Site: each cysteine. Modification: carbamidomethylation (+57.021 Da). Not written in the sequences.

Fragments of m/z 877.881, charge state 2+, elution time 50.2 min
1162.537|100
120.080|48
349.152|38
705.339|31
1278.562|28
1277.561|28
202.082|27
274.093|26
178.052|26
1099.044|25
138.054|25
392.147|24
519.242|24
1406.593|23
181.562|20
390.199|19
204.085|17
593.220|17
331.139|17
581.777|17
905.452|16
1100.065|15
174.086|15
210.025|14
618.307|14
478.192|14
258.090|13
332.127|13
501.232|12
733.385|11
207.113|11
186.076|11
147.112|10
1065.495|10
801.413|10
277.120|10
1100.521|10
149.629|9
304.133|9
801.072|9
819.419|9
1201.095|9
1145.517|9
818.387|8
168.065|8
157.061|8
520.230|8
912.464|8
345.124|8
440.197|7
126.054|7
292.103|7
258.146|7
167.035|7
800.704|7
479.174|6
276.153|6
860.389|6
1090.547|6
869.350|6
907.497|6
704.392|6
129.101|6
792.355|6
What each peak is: [(120.080, "F immonium"), (129.101, "y1-H2O"), (147.112, "y1"), (174.086, "a2"), (202.082, "b2"), (258.090, "int PC"), (258.146, "y2-H2O"), (276.153, "y2"), (277.120, "int FE"), (331.139, "b3-H2O"), (332.127, "b3-NH3"), (345.124, "int PCS"), (349.152, "b3"), (390.199, "y3"), (392.147, "int FED"), (478.192, "b4"), (479.174, "int SFED"), (501.232, "y4-H2O"), (519.242, "y4"), (581.777, "y10 2+"), (593.220, "b5"), (618.307, "y5"), (705.339, "y6"), (905.452, "y8"), (1065.495, "y9"), (1145.517, "y10-NH3"), (1162.537, "y10"), (1277.561, "y11"), (1278.562, "y11 iso1"), (1406.593, "y12")]
Suggested sequence: NSFEDPCSLSVENEK [0.99]
Mods: only the fixed ones
Matched intensity: 62%
Bond coverage: 12 of 14
Protein's organism: Homo sapiens
Neutral mass: 1753.747 Da

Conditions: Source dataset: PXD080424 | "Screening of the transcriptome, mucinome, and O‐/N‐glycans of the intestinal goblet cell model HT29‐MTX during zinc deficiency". The sample is from Homo sapiens. Protease used: trypsin. Instrument: Orbitrap Eclipse; fragmentation: HCD.